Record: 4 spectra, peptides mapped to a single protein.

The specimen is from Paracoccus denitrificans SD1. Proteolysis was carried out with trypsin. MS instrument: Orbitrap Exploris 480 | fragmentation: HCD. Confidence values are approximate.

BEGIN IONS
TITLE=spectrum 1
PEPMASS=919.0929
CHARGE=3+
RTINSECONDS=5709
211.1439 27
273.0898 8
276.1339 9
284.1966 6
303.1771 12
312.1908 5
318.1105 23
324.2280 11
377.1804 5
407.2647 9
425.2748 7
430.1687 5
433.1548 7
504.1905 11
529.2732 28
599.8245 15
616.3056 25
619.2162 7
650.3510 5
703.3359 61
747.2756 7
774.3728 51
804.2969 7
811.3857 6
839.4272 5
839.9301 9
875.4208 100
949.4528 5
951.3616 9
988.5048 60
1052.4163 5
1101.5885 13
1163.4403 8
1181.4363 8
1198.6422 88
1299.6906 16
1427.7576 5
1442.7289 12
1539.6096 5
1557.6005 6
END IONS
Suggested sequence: DAMWDQGFTEFQTPIITASSPEGAR
Match confidence: 99%
Other possibilities: none close
Interpreted peaks:
mz,ion
303.1771,y3
529.2732,y5
616.3056,y6
703.3359,y7
774.3728,y8
875.4208,y9
988.5048,y10
1101.5885,y11
1198.6422,y12
599.8245,y12²⁺
1299.6906,y13
650.3510,y13²⁺
1427.7576,y14
318.1105,b3
504.1905,b4
619.2162,b5
747.2756,b6
804.2969,b7
951.3616,b8
1052.4163,b9
1163.4403,b10-H2O
1539.6096,b13-H2O
211.1439,internal-PI
276.1339,internal-FQ
312.1908,internal-TPI
324.2280,internal-PII
377.1804,internal-FQT
425.2748,internal-TPII
430.1687,internal-WDQ
433.1548,internal-MWD

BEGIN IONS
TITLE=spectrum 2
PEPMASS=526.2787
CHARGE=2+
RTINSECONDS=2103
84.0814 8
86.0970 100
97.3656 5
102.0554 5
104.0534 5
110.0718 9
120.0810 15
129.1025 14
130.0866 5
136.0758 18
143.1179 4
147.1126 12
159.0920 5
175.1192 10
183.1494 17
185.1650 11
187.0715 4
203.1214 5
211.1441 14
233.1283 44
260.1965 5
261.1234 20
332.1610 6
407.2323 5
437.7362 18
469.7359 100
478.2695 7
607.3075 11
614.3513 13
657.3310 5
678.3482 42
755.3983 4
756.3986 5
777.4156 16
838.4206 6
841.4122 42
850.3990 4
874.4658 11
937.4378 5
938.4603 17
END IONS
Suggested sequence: IPYAEAM(ox)LK
Match confidence: 90%
Other possibilities: IPYAESMLK (confidence 5%)
The fragments do not clearly separate these candidates.
Interpreted peaks (best match):
mz,ion
147.1126,y1
260.1965,y2
407.2323,y3
478.2695,y4
607.3075,y5
678.3482,y6
841.4122,y7
938.4603,y8
469.7359,y8²⁺
211.1441,b2
129.1025,y1-H2O
130.0866,y1-NH3
614.3513,y6-CH4SO
777.4156,y7-CH4SO
874.4658,y8-CH4SO
437.7362,y8-CH4SO²⁺
183.1494,a2
233.1283,internal-PY-CO
261.1234,internal-PY
332.1610,internal-PYA
84.0814,Imm-K-NH3
86.0970,Imm-L/I
102.0554,Imm-E
104.0534,Imm-M
136.0758,Imm-Y

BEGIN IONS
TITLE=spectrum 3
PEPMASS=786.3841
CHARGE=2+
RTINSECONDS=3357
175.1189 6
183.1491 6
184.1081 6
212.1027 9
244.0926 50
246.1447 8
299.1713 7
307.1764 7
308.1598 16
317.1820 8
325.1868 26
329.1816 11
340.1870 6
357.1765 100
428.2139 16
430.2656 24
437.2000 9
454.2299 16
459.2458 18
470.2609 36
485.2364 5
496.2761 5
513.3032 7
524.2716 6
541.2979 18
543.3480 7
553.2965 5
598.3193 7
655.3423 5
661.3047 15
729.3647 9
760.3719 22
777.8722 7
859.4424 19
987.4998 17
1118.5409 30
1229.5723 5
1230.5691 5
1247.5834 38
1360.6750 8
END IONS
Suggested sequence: NPIEMQVVSDHFR
Match confidence: 99%
Other possibilities: none close
Interpreted peaks:
mz,ion
175.1189,y1
459.2458,y3
661.3047,y5
760.3719,y6
859.4424,y7
987.4998,y8
1118.5409,y9
1247.5834,y10
1360.6750,y11
729.3647,y12²⁺
212.1027,b2
325.1868,b3
454.2299,b4
1229.5723,y10-H2O
307.1764,b3-H2O
308.1598,b3-NH3
437.2000,b4-NH3
184.1081,a2
777.8722,p-NH3²⁺
340.1870,internal-PIE
1230.5691,y10-H2O iso1

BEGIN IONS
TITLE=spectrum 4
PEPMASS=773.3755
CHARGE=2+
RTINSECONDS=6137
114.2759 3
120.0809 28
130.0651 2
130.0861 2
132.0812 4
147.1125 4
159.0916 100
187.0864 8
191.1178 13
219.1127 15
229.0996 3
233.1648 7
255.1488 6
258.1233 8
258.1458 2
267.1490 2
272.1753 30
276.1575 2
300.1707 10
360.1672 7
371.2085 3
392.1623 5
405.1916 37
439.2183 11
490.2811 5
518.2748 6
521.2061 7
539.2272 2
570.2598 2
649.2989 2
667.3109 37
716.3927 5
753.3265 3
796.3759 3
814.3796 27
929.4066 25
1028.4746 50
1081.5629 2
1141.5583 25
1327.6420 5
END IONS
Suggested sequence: FAWIVDFPMYEK
Match confidence: 99%
Other possibilities: none close
Interpreted peaks:
mz,ion
147.1125,y1
276.1575,y2
439.2183,y3
570.2598,y4
667.3109,y5
814.3796,y6
929.4066,y7
1028.4746,y8
1141.5583,y9
1327.6420,y10
219.1127,b2
405.1916,b3
518.2748,b4
130.0861,y1-NH3
258.1458,y2-H2O
649.2989,y5-H2O
796.3759,y6-H2O
191.1178,a2
490.2811,a4
229.0996,internal-PM
258.1233,internal-AW
272.1753,internal-WI-CO
300.1707,internal-WI
371.2085,internal-AWI
392.1623,internal-PMY
521.2061,internal-PMYE
120.0809,Imm-F
159.0916,Imm-W

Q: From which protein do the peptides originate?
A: Aspartate--tRNA(Asp/Asn) ligase (aspS, A1B431).

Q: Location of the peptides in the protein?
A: DAMWDQGFTEFQTPIITASSPEGAR (154-178), IPYAEAMLK (277-285), NPIEMQVVSDHFR (295-307), FAWIVDFPMYEK (432-443).

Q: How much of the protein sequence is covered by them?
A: Covered residues: 59/591 (10%).